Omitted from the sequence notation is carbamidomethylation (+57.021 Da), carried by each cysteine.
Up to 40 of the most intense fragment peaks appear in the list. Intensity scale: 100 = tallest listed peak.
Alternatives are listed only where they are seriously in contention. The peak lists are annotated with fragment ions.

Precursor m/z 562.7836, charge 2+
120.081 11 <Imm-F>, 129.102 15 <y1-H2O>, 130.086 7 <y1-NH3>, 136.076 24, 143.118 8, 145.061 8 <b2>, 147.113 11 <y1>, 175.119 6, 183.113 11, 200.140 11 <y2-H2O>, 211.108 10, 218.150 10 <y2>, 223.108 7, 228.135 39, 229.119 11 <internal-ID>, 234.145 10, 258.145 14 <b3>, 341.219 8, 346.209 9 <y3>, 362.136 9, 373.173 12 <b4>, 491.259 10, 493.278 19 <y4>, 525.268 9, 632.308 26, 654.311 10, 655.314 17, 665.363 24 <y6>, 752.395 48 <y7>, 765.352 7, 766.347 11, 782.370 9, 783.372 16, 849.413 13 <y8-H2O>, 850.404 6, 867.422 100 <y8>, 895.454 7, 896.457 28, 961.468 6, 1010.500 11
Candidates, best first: {"SGIDSTAFQAK": "99%"}
PTMs: none
Elemental formula: C48H77N13O18
Theoretical neutral mass: 1123.5510 Da
Precursor mass error: +1.5 ppm
Cleavages seen: 8 of 10
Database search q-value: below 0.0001
Neutral mass: 1123.553 Da
Stretches of unproven order: S1-G2, T6-A7

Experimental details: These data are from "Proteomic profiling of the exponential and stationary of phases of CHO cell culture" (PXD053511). The sample is from Cricetulus griseus. The sample: strain: CHO-K1GS (non-antibody producing); material: cell pellet; medium: CD FortiCHO with 4 mM L-glutamine; treatment: cycloheximide before harvest; dose: 100 µg/ml for 5 min; time: 96 h (exponential phase). Protein digestion was performed with trypsin. Acquisition details: instrument Orbitrap Eclipse, fragmentation HCD.